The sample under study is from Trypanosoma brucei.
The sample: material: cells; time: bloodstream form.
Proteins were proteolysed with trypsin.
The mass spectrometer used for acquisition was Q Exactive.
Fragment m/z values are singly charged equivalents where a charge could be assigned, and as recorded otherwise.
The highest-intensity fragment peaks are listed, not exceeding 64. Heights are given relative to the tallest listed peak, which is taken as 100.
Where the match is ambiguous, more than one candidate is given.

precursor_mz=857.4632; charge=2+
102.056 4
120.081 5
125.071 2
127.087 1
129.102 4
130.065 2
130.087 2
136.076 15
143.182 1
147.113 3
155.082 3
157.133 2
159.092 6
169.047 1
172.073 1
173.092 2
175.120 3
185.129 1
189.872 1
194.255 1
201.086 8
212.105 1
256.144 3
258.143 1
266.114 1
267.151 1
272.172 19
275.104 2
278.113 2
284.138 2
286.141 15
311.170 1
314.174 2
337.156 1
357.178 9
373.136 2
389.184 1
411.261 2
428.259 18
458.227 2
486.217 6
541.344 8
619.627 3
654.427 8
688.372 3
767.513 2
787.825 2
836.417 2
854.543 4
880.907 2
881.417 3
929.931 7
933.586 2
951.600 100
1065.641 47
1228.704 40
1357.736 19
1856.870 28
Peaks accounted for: 175.120: y1; 272.172: y2; 428.259: y4; 541.344: y5; 654.427: y6; 767.513: y7; 854.543: y8; 951.600: y9; 1065.641: y10; 1228.704: y11; 1357.736: y12; 286.141: b3; 357.178: b4; 486.217: b5; 933.586: y9-H2O; 258.143: a3; 458.227: a5; 157.133: int(LA-CO); 173.092: int(AE-CO); 185.129: int(LA); 201.086: int(AE); 212.105: int(NP); 278.113: int(YN); 411.261: int(PSLL); 102.056: imm(E); 136.076: imm(Y)
First choice: GDLAEYNPSLLIGVPR, near certain, 99%
Modified residues: none
Molecular formula: C77H124N20O24
Monoisotopic mass: 1712.9097 Da
Error: +1.2 ppm
Explained intensity: 77%
Bonds covered: 12 of 15
Order not shown by the fragments: G1-L3, G13-V14